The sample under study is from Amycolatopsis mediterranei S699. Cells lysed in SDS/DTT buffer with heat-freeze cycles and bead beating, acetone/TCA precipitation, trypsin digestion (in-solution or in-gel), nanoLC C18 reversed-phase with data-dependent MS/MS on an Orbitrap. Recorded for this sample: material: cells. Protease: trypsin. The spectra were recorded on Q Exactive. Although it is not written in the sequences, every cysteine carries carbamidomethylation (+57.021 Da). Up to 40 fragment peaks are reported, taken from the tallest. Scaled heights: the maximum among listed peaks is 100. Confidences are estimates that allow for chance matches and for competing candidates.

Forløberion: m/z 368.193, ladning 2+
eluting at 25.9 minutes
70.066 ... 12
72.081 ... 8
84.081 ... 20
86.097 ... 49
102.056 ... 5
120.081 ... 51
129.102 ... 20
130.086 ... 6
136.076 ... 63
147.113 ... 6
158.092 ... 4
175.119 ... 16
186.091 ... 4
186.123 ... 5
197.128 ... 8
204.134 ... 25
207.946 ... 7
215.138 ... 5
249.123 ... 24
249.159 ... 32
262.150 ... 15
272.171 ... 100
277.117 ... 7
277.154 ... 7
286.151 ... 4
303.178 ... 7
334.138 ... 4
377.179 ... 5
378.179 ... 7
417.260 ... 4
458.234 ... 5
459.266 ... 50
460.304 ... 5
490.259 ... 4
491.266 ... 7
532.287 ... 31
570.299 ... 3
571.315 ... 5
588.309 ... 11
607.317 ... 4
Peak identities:
175.119 y1
303.178 y3
459.266 y5
588.309 y6
277.117 b2
334.138 b3
158.092 y1-NH3
286.151 y3-NH3
570.299 y6-H2O
249.123 a2
72.081 imm(V)
102.056 imm(E)
120.081 imm(F)
First choice: FEGVAGR - very strong
Formula: C32H50N10O10
Explained intensity: 30%
From protein: PA containing protein (RAM_04395, A0A9R0U696)
Residues: 119-125
Neutral mass: 734.371 Da
Order taken from the database: A5-G6